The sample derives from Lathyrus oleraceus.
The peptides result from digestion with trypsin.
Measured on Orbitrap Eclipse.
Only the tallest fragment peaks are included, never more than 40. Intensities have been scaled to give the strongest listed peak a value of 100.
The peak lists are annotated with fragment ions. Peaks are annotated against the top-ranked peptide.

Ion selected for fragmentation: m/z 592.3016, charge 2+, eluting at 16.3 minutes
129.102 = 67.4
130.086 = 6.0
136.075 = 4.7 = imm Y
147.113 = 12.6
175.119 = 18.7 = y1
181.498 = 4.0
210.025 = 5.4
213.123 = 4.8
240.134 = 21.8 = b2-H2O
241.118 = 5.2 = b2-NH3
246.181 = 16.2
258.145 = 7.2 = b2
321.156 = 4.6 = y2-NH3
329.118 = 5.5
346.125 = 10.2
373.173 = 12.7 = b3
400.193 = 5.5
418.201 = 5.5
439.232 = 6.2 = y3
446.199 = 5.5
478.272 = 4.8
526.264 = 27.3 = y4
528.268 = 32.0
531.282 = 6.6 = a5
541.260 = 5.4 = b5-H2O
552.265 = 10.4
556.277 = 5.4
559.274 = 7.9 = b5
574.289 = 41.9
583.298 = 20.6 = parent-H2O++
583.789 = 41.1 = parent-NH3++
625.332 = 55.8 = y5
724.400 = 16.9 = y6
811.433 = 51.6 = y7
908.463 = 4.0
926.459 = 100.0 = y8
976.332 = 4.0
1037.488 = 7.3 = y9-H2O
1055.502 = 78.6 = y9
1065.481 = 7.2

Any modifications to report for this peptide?
No, nothing to report.

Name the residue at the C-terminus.
R, that is, arginine.

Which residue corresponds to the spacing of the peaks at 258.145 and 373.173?
The spacing of 115.028 matches aspartate (D), whose residue mass is 115.027.

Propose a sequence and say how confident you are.
1. KEDSVVSTYR	99%

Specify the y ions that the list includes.
y1, y3, y4, y5, y6, y7, y8 and y9.

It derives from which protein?
Pyruvate dehydrogenase E1 component subunit alpha (KIW84_030066, A0A9D4XM73, Pisum sativum), residues 126 to 135.

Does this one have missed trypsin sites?
Cleavage did not occur after K1; the total is 1.